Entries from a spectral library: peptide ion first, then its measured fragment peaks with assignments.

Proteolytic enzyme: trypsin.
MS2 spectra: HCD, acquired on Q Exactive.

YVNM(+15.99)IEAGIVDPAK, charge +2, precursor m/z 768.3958
```text
120.08 : 61
129.10 : 149 (y1-H2O)
130.09 : 89 (y1-NH3)
136.08 : 723 (imm. Y)
141.10 : 48 (internal PA-CO)
147.11 : 250 (y1)
169.10 : 72 (internal PA)
170.09 : 97
173.13 : 203
181.06 : 144
186.12 : 100 (internal VN-CO)
198.09 : 60
201.12 : 85 (y2-NH3)
214.12 : 90 (internal VN)
218.15 : 102 (y2)
235.14 : 642 (a2)
245.06 : 55
262.09 : 522 (internal NM(+15.99))
263.14 : 204 (b2)
297.19 : 43 (y3-H2O)
315.17 : 89
315.20 : 999 (y3)
361.15 : 47 (internal VNM(+15.99))
375.17 : 106 (internal NM(+15.99)I)
377.18 : 245 (b3)
389.15 : 49
430.23 : 221 (y4)
504.21 : 55 (internal NM(+15.99)IE)
524.22 : 146 (b4)
529.30 : 142 (y5)
609.31 : 49
699.40 : 237 (y7)
770.44 : 270 (y8)
881.47 : 67 (y9-H2O)
899.48 : 450 (y9)
1012.57 : 300 (y10)
1095.60 : 56 (y11-CH4SO)
1159.60 : 45 (y11)
1209.65 : 100 (y12-CH4SO)
1273.65 : 106 (y12)
```
Conf.: firm

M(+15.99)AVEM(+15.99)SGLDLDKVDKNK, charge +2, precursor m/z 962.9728
```text
191.08 : 285 (a2)
219.08 : 631 (b2)
226.12 : 221
229.12 : 77 (internal VE)
244.13 : 149 (y2-NH3)
254.15 : 214 (b3-CH4SO)
261.16 : 464 (y2)
277.09 : 78 (internal EM(+15.99))
290.15 : 99 (a3)
318.15 : 815 (b3)
383.19 : 89 (b4-CH4SO)
389.25 : 322 (y3)
447.19 : 210 (b4)
504.28 : 290 (y4)
530.23 : 95 (b5-CH4SO)
603.35 : 133 (y5)
686.42 : 119
731.44 : 372 (y6)
804.40 : 105 (y14++)
821.94 : 86 (y15-CH4SO++)
846.47 : 141 (y7)
853.93 : 139 (y15++)
858.41 : 74
889.97 : 87
890.46 : 79
898.97 : 369
917.96 : 70
921.97 : 213
930.97 : 999 (p-CH4SO++)
953.97 : 144 (p-H2O++)
959.55 : 309 (y8)
1074.58 : 201 (y9)
1244.69 : 215 (y11)
1331.72 : 324 (y12)
1414.75 : 168 (y13-CH4SO)
1472.69 : 107 (b14-CH4SO)
1478.75 : 125 (y13)
1543.80 : 225 (y14-CH4SO)
1589.78 : 77 (y14-H2O)
1607.79 : 193 (y14)
```
Conf.: firm

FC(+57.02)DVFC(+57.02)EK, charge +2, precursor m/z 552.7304
```text
84.04 : 43 (imm. E-H2O)
84.08 : 97 (imm. K-NH3)
86.10 : 575
101.07 : 43
102.06 : 68 (imm. E)
110.07 : 44
120.08 : 999 (imm. F)
129.10 : 130 (y1-H2O)
130.09 : 50 (y1-NH3)
133.04 : 56 (imm. C(cam))
147.11 : 84 (y1)
165.10 : 350
169.13 : 51
175.12 : 95
177.10 : 32
191.12 : 65
197.13 : 33
215.14 : 256
233.13 : 104
243.13 : 122
258.14 : 38 (y2-H2O)
276.06 : 56
276.16 : 41 (y2)
280.11 : 40 (a2)
291.08 : 40
300.16 : 48
308.11 : 70 (b2)
375.13 : 35 (internal C(+57.02)DV)
418.20 : 58
423.13 : 40 (b3)
436.19 : 106 (y3)
531.29 : 78
583.25 : 106 (y4)
659.35 : 81
682.32 : 62 (y5)
797.35 : 155 (y6)
845.47 : 44
863.44 : 273
957.38 : 76 (y7)
992.48 : 70
```
Conf.: firm